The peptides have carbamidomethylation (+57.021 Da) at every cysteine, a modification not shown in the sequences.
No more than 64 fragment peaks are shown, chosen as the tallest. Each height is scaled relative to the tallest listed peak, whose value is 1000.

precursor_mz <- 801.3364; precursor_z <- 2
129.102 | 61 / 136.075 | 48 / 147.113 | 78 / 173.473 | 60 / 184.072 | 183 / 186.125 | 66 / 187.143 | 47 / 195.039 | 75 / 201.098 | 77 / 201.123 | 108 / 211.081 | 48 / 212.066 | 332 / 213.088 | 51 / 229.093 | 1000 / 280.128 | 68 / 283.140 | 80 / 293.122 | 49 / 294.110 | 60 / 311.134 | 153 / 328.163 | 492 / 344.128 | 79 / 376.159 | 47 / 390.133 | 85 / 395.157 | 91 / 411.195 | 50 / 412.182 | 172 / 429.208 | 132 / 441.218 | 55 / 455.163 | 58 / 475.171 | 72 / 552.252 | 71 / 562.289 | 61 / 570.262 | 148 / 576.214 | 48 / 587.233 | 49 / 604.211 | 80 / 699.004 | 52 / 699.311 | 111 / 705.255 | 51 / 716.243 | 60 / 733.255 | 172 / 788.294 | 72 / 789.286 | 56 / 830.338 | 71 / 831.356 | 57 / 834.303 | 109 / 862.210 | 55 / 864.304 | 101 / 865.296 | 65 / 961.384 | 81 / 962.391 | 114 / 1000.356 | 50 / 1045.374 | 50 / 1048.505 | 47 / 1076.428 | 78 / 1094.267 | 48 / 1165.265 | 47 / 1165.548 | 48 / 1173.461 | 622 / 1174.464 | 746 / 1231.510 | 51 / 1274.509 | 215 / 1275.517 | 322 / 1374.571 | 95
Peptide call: NNVTPDMMEEMYK (99%)
Mods: none
Monoisotopic mass: 1600.6572 Da
Cleavages seen: 9 of 12
Protein: Large ribosomal subunit protein uL18 (Rpl5, P47962)
Residues: 229-241
Taxon: Mus musculus
Stretches of unproven order: P5-D6, M11-Y12
What each peak is: 129.10 is y1-18, 136.08 is imm. Y, 147.11 is y1, 201.10 is a2, 201.12 is int. VT, 211.08 is b2-18, 212.07 is b2-17, 213.09 is int. PD, 229.09 is b2, 311.13 is b3-17, 328.16 is b3, 344.13 is int. PDM, 390.13 is int. MEE, 411.20 is b4-18, 412.18 is b4-17, 429.21 is b4, 441.22 is y3, 475.17 is int. PDMM, 552.25 is y4-18, 570.26 is y4, 587.23 is y9(2+), 604.21 is int. PDMME, 699.31 is y5, 733.26 is int. PDMMEE, 830.34 is y6, 961.38 is y7, 1173.46 is y9, 1174.46 is y9 isotope, 1274.51 is y10, 1275.52 is y10 isotope

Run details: This sample is of Mus musculus origin. Sample conditions: strain: CD-1 IGS. The proteins had been digested by trypsin. Spectra were acquired on Orbitrap Fusion.